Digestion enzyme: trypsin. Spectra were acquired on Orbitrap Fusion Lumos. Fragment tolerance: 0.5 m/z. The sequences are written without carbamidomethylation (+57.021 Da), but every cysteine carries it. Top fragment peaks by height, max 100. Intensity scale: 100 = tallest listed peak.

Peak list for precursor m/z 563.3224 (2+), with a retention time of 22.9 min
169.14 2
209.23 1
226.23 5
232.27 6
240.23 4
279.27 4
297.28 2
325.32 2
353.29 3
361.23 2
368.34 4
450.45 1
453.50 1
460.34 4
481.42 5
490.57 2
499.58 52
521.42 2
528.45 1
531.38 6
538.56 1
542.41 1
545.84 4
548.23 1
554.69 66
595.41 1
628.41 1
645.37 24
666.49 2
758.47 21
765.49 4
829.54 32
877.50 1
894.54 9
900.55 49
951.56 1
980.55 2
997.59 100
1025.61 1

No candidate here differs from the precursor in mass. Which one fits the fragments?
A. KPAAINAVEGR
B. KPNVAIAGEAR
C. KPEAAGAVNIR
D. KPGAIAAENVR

Candidate A, KPAAINAVEGR. b and y ions matched to peaks: 20 for A, 6 for B, 7 for C and 7 for D.

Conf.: secure
Fragment ions: 232.27 y2, 361.23 y3, 460.34 y4, 531.38 y5, 645.37 y6, 758.47 y7, 829.54 y8, 900.55 y9, 997.59 y10, 499.58 y10^2, 226.23 b2, 297.28 b3, 368.34 b4, 481.42 b5, 595.41 b6, 666.49 b7, 765.49 b8, 894.54 b9, 951.56 b10, 209.23 b2-NH3, 279.27 b3-H2O, 554.69 precursor-H2O^2